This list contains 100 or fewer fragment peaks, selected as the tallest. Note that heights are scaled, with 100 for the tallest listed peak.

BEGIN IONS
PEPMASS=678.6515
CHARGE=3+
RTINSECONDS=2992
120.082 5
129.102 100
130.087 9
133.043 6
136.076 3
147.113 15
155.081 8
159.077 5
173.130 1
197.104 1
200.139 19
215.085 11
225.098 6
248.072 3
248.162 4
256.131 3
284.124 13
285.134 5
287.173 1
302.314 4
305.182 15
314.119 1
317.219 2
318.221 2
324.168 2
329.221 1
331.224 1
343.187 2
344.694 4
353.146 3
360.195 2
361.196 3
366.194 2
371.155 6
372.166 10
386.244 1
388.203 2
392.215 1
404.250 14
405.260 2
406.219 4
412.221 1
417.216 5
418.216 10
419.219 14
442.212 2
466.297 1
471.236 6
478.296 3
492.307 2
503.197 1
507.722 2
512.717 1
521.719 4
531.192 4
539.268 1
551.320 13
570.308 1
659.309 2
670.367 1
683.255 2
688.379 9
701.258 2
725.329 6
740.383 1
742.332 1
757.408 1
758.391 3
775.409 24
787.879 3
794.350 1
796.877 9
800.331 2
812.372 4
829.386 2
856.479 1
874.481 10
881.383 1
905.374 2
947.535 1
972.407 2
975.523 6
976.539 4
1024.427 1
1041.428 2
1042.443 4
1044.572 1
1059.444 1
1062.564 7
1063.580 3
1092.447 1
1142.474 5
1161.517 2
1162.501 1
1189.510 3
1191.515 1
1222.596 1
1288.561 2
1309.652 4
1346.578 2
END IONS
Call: C(pyrocam)VAKPGESC(cam)STVSHFVGTK
Estimated confidence: 70%
Not ruled out: something else 30%
Neutral mass: 2032.933 Da
Peak annotations:
120.082	imm F
129.102	y1-18
130.087	y1-17
133.043	imm C(cam)
147.113	y1
215.085	a2
248.162	y2
284.124	PGE internal
287.173	y3-18
305.182	y3
314.119	b3
324.168	VSH internal
344.694	y6^2
371.155	PGES internal
372.166	SHF internal
386.244	y4-18
388.203	y7^2
404.250	y4
412.221	KPGE internal
442.212	b4
471.236	VSHF internal
531.192	PGESC(cam) internal
539.268	b5
551.320	y5
670.367	y6-18
688.379	y6
725.329	b7
742.332	b14^2
757.408	y7-18
758.391	y7-17
775.409	y7
787.879	y15-18^2
794.350	b8-18
796.877	y15^2
812.372	b8
856.479	y8-18
874.481	y8
972.407	b9
975.523	y9
1041.428	b10-18
1044.572	y10-18
1059.444	b10
1062.564	y10
1142.474	b11-18
1222.596	y11
1309.652	y12
1346.578	b13

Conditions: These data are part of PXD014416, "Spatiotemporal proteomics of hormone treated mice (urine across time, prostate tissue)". Organism: Mus musculus. Conditions of this sample: material: prostate; treatment: untreated; time: 8 weeks. Peptides were produced with trypsin as the protease. Tandem mass spectra were obtained on Q Exactive by means of HCD fragmentation.